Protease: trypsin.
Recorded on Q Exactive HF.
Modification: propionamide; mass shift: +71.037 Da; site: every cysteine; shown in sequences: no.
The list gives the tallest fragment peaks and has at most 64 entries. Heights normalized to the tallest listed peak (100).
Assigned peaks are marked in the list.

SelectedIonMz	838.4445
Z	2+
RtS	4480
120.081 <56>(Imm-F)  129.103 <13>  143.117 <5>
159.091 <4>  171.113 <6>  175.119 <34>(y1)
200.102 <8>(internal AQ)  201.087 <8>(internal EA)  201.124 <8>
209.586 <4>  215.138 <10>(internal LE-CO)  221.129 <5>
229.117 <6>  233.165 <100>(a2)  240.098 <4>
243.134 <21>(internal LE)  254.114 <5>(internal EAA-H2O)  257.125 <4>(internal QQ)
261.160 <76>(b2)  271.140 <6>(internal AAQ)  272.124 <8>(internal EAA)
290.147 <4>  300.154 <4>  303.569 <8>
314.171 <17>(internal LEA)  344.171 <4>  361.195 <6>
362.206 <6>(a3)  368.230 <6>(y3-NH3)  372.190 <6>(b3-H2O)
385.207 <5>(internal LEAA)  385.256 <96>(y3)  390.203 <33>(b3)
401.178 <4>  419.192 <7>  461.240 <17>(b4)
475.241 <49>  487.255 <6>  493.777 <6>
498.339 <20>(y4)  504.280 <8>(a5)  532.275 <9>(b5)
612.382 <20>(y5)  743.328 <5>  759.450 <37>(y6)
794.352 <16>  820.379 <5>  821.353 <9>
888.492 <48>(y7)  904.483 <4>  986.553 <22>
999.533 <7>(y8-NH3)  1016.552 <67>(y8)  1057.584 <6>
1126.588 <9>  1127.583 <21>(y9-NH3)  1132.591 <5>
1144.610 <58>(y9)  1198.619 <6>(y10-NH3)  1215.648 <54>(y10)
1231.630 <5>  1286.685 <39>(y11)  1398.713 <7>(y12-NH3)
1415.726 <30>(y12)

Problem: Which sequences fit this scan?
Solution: FLEAAQQEFNLPIR
Certainty: very strong

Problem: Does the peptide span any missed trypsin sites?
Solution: No.

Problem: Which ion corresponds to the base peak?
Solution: m/z 233.165 corresponds to a2, i.e. the first 2 residues (FL), charge 1+, minus CO.